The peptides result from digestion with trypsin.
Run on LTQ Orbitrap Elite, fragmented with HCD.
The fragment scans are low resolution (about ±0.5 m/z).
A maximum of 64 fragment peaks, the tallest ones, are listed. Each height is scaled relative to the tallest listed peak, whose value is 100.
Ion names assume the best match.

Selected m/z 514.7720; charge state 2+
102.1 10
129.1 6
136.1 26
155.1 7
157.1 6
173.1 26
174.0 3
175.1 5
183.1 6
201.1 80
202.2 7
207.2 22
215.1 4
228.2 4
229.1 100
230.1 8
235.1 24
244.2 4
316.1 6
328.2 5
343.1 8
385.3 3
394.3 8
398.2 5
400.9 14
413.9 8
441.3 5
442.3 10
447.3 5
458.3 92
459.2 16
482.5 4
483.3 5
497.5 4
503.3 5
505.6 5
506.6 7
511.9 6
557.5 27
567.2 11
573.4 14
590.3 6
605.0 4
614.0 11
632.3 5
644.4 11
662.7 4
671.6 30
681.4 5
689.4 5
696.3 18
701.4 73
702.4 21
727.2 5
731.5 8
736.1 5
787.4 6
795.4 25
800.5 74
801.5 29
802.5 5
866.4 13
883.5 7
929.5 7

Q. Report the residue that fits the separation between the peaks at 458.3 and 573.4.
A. For a gap of 115.1, the match is aspartate (D), with residue mass 115.0.

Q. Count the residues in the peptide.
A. Its length is 10 residues.

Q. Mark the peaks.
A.
y1: 175.1
y4: 458.3
y5: 573.4
y6: 644.4
y7: 701.4
y8: 800.5
y8++: 400.9
y9: 929.5
b2: 229.1
b3: 328.2
b4: 385.3
y1-H2O: 157.1
y3-H2O: 343.1
y4-NH3: 441.3
a2: 201.1
y4 isotope: 459.2
y7 isotope: 702.4
y8 isotope: 801.5

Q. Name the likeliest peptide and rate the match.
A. {"VEVGADPSVR": "99%"}

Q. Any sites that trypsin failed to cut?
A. No, none.

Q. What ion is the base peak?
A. m/z 229.1 corresponds to b2, i.e. the first 2 residues (VE), charge 1+.

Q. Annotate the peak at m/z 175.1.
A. m/z 175.1 is due to y1, that is, the last residue (R), charge 1+.